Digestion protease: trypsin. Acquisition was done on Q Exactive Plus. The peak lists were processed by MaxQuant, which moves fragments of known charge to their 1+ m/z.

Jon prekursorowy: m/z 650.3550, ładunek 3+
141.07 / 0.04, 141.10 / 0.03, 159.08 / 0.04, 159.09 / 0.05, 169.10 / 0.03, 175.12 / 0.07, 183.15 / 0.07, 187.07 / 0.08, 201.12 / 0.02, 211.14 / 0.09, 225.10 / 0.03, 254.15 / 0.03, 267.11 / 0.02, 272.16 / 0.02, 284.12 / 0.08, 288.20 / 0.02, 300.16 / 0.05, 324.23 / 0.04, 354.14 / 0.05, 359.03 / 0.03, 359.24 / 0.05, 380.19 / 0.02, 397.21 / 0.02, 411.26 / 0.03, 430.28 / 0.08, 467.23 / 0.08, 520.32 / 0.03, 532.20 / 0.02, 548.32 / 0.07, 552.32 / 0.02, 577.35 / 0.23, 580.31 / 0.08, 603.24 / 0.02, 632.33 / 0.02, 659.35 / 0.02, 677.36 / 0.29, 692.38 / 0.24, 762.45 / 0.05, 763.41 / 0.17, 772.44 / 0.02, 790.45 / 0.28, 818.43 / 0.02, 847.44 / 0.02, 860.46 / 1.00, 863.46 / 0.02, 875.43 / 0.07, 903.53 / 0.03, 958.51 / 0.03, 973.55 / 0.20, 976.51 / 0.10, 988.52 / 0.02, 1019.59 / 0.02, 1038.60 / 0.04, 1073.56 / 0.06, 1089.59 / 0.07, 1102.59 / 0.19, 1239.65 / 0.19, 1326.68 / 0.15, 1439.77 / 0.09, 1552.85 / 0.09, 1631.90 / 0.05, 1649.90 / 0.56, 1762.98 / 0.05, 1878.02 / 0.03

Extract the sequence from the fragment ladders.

Given a precursor m/z of 650.3550 and a charge of 3+, the neutral mass equals 1948.043 Da.

y ions in order from the C-terminus, measured from water plus a proton (19.018):
y1 175.12: +156.10 = R
y2 288.20: +113.08 = L/I
y3 359.24: +71.04 = A
y4 430.28: +71.04 = A
y5 577.35: +147.07 = F
y6 692.38: +115.03 = D
y7 763.41: +71.03 = A
y8 860.46: +97.05 = P
y9 973.55: +113.09 = L/I
y10 1102.59: +129.04 = E
y11 1239.65: +137.06 = H
y12 1326.68: +87.03 = S
y13 1439.77: +113.09 = L/I
y14 1552.85: +113.08 = L/I
y15 1649.90: +97.05 = P
y16 1762.98: +113.08 = L/I
y17 1878.02: +115.04 = D
Whole peptide (MH+) minus the last y ion: 71.03 = A

Beginning at a proton (1.007), read the b ions from the N-terminus:
b? 187.07: +186.06 = possibly W, or A + D, or E + G
b? 300.16: +113.09 = L/I
b? 397.21: +97.05 = P
b? 976.51: +579.30 = a stretch of undetermined residues
b? 1089.59: +113.08 = L/I

The peptide comes out as ADLPLLSHELPADFAALR, calculated mass 1948.042 Da. The ladders do not distinguish L from I.

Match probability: 99%
Assigned peaks:
| m/z | ion |
|---|---|
| 141.10 | PA-CO internal |
| 159.08 | a2 |
| 169.10 | PA internal |
| 175.12 | y1 |
| 183.15 | LP-CO internal |
| 187.07 | b2 |
| 201.12 | LS internal |
| 211.14 | LP internal |
| 225.10 | SH internal |
| 267.11 | HE internal |
| 272.16 | a3 |
| 284.12 | PAD internal |
| 288.20 | y2 |
| 300.16 | b3 |
| 324.23 | LPL internal |
| 354.14 | SHE internal |
| 359.24 | y3 |
| 380.19 | HEL internal |
| 397.21 | b4 |
| 411.26 | PLLS internal |
| 430.28 | y4 |
| 467.23 | LSHE internal |
| 548.32 | PLLSH internal |
| 577.35 | y5 |
| 677.36 | PLLSHE internal |
| 692.38 | y6 |
| 763.41 | y7 |
| 860.46 | y8 |
| 973.55 | y9 |
| 976.51 | b9 |
| 1089.59 | b10 |
| 1102.59 | y10 |
| 1239.65 | y11 |
| 1326.68 | y12 |
| 1439.77 | y13 |
| 1552.85 | y14 |
| 1631.90 | y15-H2O |
| 1649.90 | y15 |
| 1762.98 | y16 |
| 1878.02 | y17 |